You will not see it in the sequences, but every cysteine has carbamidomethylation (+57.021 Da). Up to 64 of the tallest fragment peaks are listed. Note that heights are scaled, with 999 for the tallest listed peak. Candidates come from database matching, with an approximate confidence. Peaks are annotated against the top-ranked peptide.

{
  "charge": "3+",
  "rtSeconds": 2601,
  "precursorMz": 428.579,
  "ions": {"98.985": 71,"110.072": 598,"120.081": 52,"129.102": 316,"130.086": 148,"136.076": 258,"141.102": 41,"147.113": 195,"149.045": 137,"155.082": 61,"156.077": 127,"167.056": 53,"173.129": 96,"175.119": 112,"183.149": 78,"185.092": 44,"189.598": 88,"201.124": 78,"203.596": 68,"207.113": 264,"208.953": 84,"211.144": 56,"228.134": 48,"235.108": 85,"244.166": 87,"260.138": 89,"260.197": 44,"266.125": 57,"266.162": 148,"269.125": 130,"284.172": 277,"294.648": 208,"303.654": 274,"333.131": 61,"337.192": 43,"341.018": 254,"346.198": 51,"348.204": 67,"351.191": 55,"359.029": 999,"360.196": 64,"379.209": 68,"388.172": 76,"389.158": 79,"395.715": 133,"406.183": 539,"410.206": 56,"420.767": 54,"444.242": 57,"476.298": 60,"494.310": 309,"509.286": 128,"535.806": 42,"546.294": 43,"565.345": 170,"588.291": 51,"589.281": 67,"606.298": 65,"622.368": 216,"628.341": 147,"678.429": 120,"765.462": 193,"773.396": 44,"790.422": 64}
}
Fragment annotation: 110.072 [imm H], 129.102 [y1-18], 130.086 [y1-17], 136.076 [imm Y], 147.113 [y1], 260.138 [b4^2], 266.162 [y2-18], 284.172 [y2], 294.648 [b5-18^2], 303.654 [b5^2], 348.204 [int(LPH)], 395.715 [b7^2], 476.298 [y4-18], 494.310 [y4], 588.291 [b5-18], 606.298 [b5], 678.429 [y6], 765.462 [y7], 773.396 [b7-17], 790.422 [b7]
Putative peptide: ARYQSALLPHK (confidence 95%)
Mods: none
Explained intensity: 41%
Bond coverage: 5 of 10
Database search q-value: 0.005
Observed mass: 1282.715 Da
Residues the ladder does not order: A1-Q4, A6-L7, L8-P9

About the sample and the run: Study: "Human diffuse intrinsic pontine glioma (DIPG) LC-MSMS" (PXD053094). The sample under study is from Homo sapiens. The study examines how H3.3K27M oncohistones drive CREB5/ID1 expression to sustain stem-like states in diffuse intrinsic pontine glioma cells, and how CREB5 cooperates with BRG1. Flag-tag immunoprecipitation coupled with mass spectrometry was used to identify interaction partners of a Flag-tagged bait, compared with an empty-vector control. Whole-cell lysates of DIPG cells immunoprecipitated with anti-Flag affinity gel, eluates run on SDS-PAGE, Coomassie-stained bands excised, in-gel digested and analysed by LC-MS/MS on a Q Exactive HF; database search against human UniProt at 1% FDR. Recorded for this sample: material: anti-Flag immunoprecipitate from whole-cell lysate; extract: Flag affinity pull-down, SDS-PAGE gel bands. Digested with trypsin. The instrument was Q Exactive HF, and the fragmentation method was HCD.